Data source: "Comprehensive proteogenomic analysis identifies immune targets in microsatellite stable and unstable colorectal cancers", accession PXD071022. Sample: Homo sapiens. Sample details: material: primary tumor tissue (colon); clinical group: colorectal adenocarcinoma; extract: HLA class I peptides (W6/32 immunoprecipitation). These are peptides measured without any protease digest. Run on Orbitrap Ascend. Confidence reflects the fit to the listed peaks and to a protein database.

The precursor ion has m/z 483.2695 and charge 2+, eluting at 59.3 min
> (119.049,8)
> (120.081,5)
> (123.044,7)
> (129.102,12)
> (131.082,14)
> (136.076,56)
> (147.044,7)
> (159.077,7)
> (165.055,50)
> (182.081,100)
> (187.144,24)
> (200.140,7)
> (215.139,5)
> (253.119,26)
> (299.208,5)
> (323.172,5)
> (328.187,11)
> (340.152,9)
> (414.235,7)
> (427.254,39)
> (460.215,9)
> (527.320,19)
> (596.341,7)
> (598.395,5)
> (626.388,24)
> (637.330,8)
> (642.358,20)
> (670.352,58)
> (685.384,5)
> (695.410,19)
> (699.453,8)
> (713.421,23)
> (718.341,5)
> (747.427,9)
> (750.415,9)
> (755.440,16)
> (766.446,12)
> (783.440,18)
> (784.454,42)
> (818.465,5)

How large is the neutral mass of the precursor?
A neutral mass of 964.524 Da follows from (m/z − 1.00728) × 2.

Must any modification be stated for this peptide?
Modifications to report: none.

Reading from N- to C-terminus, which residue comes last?
The residue is tyrosine (Y).

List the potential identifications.
1. AKVDLVSAY	high

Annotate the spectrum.
131.082 SA-CO internal, 136.076 immonium Y, 159.077 SA internal, 182.081 y1, 200.140 b2, 253.119 y2, 299.208 b3, 328.187 VDL internal, 340.152 y3, 414.235 b4, 427.254 VDLV internal, 527.320 b5, 598.395 a6, 626.388 b6, 695.410 b7-H2O, 713.421 b7, 766.446 b8-H2O, 784.454 b8

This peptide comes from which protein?
Nuclear nucleic acid-binding protein C1D (C1D, Q13901), residues 53 to 61.